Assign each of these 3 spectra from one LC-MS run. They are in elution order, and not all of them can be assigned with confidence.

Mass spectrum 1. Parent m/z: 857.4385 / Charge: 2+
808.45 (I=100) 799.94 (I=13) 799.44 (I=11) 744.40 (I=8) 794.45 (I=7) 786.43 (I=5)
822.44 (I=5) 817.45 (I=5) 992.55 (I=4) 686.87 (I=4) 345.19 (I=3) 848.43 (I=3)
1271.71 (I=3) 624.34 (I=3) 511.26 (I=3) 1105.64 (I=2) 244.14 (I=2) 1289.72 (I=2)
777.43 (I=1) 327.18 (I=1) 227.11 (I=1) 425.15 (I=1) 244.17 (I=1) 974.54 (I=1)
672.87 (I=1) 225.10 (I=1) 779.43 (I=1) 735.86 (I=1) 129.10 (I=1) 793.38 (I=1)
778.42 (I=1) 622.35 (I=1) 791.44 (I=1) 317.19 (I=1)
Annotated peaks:
244.17 y2 +PK
794.45 y7
992.55 y9 +PT
1105.64 y10 +L
1289.72 y12 +PS
244.14 b2 +SR
425.15 b3 +T[+79.9663]
129.10 y1-18
777.43 y7-17
974.54 y9-18
1271.71 y12-18
227.11 b2-17
327.18 b3-98
511.26 b5-98
624.34 b6-98
822.44 b8-98
622.35 b12-98^2
686.87 b13-98^2
808.45 precursor-98^2
848.43 precursor-18^2
Proposed peptide: SRT[+79.9663]PSLPTPPAREPK 95%
Formula: C71H121N22O25P; Precursor neutral mass: 1712.862 Da; Residues the ladder does not order: S1-R2, P4-S5, P7-T8, P9-E13, P14-K15

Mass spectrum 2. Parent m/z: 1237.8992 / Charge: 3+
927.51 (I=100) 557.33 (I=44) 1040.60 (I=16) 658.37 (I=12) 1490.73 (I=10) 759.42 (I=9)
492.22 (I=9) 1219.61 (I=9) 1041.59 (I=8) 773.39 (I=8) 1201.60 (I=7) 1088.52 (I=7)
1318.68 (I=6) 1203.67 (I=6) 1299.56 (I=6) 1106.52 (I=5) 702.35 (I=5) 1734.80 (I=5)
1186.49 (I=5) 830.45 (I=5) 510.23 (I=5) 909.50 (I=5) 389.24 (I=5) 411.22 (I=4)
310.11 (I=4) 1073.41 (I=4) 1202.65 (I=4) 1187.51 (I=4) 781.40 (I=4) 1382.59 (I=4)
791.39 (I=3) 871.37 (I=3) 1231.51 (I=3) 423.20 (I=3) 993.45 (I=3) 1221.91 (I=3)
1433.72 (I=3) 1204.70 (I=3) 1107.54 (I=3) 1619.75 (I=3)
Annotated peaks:
389.24 y3 +LEK
557.33 y5 +PA
658.37 y6 +T
759.42 y7 +T
830.45 y8 +A
927.51 y9 +P
1040.60 y10 +L
1318.68 y12 +DY
1490.73 y14 +GD
1734.80 y16 +DE
310.11 b3 +GHD
423.20 b4 +L
871.37 b8
909.50 y9-18
492.22 b5-98
702.35 b7-98
773.39 b8-98
1088.52 b11-98
411.22 int. PALE
Proposed peptide: GHDLS[+79.9663]PLASDILTNTSGSMDEGDDYLPATTPALEK 75% or GHDLSPLAS[+79.9663]DILTNTSGSMDEGDDYLPATTPALEK 5% or something unlisted 20%
Same sequence; the site is what is uncertain.
Precursor neutral mass: 3710.676 Da

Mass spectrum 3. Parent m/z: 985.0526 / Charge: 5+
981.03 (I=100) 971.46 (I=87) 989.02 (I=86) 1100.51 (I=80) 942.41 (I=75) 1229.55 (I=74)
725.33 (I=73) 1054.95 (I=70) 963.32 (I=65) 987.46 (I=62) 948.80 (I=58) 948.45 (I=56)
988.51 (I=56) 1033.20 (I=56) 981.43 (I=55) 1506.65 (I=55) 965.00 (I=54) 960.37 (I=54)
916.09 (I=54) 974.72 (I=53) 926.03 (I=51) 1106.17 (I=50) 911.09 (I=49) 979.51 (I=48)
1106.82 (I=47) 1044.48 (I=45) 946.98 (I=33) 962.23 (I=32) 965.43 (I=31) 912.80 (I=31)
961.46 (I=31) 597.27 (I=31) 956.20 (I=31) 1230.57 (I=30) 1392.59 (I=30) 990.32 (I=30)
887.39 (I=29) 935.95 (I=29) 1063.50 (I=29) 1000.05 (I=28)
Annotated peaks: no assignments
Proposed peptide: unassigned
Precursor neutral mass: 4920.227 Da

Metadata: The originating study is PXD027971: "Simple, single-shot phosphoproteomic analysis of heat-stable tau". Species in the dataset: Macaca mulatta and Rattus norvegicus. Sample details: material: dorsolateral prefrontal cortex; time: 25.3 years of age; age group: aged; extract: heat-stable fraction, TiO2 phosphopeptide enrichment. Enzyme used for proteolysis: trypsin. Mass spectrometer: Q Exactive.